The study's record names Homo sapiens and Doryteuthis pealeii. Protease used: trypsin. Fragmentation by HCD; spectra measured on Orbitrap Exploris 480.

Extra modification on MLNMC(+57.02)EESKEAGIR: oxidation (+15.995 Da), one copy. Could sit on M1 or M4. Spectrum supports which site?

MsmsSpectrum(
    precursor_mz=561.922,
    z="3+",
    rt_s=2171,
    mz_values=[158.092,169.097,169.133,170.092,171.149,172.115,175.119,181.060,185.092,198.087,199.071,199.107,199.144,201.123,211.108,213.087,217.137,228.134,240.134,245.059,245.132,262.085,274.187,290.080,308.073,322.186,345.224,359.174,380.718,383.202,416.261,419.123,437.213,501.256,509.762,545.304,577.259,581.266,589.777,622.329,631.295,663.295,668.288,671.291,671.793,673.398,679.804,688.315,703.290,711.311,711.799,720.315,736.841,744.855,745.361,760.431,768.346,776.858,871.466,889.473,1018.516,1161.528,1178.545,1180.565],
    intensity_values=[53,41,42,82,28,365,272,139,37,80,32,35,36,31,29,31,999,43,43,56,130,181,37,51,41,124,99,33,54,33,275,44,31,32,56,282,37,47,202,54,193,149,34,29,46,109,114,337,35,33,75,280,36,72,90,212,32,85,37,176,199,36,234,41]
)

The observation of b2 at 245.132, y11^2+ at 663.295 and y12^2+ at 720.315 is consistent with M4 and inconsistent with M1. Site: M4. Peptide: MLNM(+15.99)C(+57.02)EESKEAGIR.

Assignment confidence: very high, 99%
Peak identities:
y1-NH3	158.092
y1	175.119
a2	217.137
internal LN	228.134
b2	245.132
internal NM(+15.99)	262.085
internal C(+57.02)E	290.080
internal M(+15.99)C(+57.02)	308.073
y3	345.224
b3	359.174
y7^2+	380.718
y4	416.261
internal C(+57.02)EE	419.123
y9^2+	509.762
y5	545.304
y10-NH3^2+	581.266
y10^2+	589.777
y11-CH4SO^2+	631.295
y11^2+	663.295
y6	673.398
y12-CH4SO^2+	688.315
y12-H2O^2+	711.311
y12-NH3^2+	711.799
y12^2+	720.315
y13-CH4SO^2+	744.855
y13-CH4SO^2+ M+1	745.361
y7	760.431
y13-NH3^2+	768.346
y13^2+	776.858
y8-H2O	871.466
y8	889.473
y9	1018.516
y10-NH3	1161.528
y10	1178.545